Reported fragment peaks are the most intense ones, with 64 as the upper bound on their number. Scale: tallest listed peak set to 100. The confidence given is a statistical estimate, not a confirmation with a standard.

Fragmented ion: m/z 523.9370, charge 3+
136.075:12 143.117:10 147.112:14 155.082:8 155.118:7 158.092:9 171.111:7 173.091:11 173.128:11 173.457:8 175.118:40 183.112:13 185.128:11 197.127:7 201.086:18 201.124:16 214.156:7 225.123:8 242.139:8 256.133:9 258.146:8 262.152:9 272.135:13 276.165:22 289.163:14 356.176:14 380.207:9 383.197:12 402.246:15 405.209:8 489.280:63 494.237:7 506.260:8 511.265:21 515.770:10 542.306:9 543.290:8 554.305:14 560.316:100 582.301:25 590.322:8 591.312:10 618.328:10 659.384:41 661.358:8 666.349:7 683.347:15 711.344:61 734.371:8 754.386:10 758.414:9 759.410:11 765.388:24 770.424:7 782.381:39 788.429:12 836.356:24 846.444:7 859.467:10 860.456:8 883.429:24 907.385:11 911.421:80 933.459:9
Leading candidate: EEARAGPALGEGERK (probable)
PTMs: none | Calculated monoisotopic mass: 1568.7907 Da | Precursor mass error: -1.0 ppm | Explained intensity: 24% | Backbone bonds with an ion: 5 of 14 | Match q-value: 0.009 | Protein match: Serrate RNA effector molecule homolog (Srrt, Q99MR6) | Residues: 287-301 | Species: Mus musculus
Assignments:
mz,ion
147.112,y1
489.280,y4
618.328,y5
788.429,y7
859.467,y8
711.344,b7
356.176,b7++
782.381,b8
770.424,y7-H2O
683.347,a7
754.386,a8

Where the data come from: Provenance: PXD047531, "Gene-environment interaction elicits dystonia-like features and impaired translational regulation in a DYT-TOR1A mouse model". The sample under study is from Mus musculus. Sample details: material: cerebral cortex; treatment: naive (no nerve injury); fraction: 5. The proteins were cleaved with trypsin. For these measurements the instrument was Orbitrap Fusion and fragmentation was done by HCD.